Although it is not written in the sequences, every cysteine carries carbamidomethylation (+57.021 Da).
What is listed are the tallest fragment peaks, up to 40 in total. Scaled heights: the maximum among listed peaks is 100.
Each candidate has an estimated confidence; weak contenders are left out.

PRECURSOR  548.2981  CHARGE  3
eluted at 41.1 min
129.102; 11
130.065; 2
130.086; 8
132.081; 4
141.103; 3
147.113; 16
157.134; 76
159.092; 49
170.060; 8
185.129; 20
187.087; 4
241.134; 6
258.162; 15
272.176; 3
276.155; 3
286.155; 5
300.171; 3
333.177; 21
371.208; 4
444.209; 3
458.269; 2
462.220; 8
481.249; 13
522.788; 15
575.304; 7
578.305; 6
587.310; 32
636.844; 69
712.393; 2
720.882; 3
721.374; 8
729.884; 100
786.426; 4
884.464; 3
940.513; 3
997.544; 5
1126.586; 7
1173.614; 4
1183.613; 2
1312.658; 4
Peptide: ALWVEERALLEGEK (very high, 99%)
Elemental formula: C74H119N19O23
Mass error: -0.1 ppm
Order not shown by the fragments: A8-L9
Explained peaks:
ion	m/z
y_1-H2O	129.102
y_1-NH3	130.086
y_1	147.113
a_2	157.134
imm W	159.092
b_2	185.129
internal WV-CO	258.162
internal LW-CO	272.176
y_2	276.155
internal WV	286.155
internal LW	300.171
y_3	333.177
b_3	371.208
y_4-H2O	444.209
y_8++	458.269
y_4	462.220
y_9++	522.788
y_5	575.304
y_10-H2O++	578.305
y_10++	587.310
y_11++	636.844
y_12-H2O++	720.882
y_12-NH3++	721.374
y_12++	729.884
y_13++	786.426
b_7	884.464
y_10	1173.614

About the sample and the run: Experimental condition: run type: standard. Fragmented using HCD. These are synthetic peptides, not a digest.